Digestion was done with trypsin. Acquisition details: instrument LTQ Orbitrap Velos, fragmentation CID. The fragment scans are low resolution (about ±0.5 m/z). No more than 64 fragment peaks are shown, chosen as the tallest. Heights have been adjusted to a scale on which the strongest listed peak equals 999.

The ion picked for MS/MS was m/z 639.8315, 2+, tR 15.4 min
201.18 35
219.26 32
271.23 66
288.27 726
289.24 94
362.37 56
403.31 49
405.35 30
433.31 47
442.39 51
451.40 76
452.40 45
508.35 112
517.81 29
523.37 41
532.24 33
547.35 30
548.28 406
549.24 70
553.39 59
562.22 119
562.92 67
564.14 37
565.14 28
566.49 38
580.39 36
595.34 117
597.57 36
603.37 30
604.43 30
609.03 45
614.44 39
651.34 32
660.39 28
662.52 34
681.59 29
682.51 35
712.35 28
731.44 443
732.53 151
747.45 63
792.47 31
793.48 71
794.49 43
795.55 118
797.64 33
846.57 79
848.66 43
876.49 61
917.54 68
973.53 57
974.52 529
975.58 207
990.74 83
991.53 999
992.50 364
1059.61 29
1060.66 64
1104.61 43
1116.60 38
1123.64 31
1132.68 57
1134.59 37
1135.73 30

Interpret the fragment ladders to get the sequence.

The precursor at m/z 639.8315, charge 2+, has a neutral mass of 1277.648 Da.

y ladder, starting at 19.018 for water plus a proton, read from the C-terminus:
y2 288.27: +269.25 = a gap that fits L/I + R (order open)
y3 403.31: +115.04 = D
y4 532.24: +128.93 = E
y5 660.39: +128.15 = Q
y6 731.44: +71.05 = A
y7 846.57: +115.13 = D
y8 917.54: +70.97 = A
From the final y ion to the whole peptide (MH+): 361.12 = G with the terminal +304.21

The b-ion series, read from the N-terminus, with a start of 1.007 (one proton):
b1 362.37: +361.36 = G with the terminal +304.21
b2 433.31: +70.94 = A
b3 548.28: +114.97 = D
b5 747.45: +199.17 = a gap that fits A + Q (order open)
b6 876.49: +129.04 = E
b7 991.53: +115.04 = D
b8 1104.61: +113.08 = L/I
End of the b ladder to MH+ - H2O: 156.04 = R

For the matched peptide, (+304.21)-GADAQEDLR, the calculated mass is 1277.652 Da. These steps cannot tell L from I.

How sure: 99%
Matched peaks: y2 at 288.27, y3 at 403.31, y4 at 532.24, y5 at 660.39, y6 at 731.44, y7 at 846.57, y8 at 917.54, b1 at 362.37, b2 at 433.31, b3 at 548.28, b5 at 747.45, b6 at 876.49, b7 at 991.53, b8 at 1104.61, y2-NH3 at 271.23, b7-H2O at 973.53, b7-NH3 at 974.52, a2 at 405.35, b3 13C at 549.24, y6 13C at 732.53, b7-NH3 13C at 975.58, b7 13C at 992.50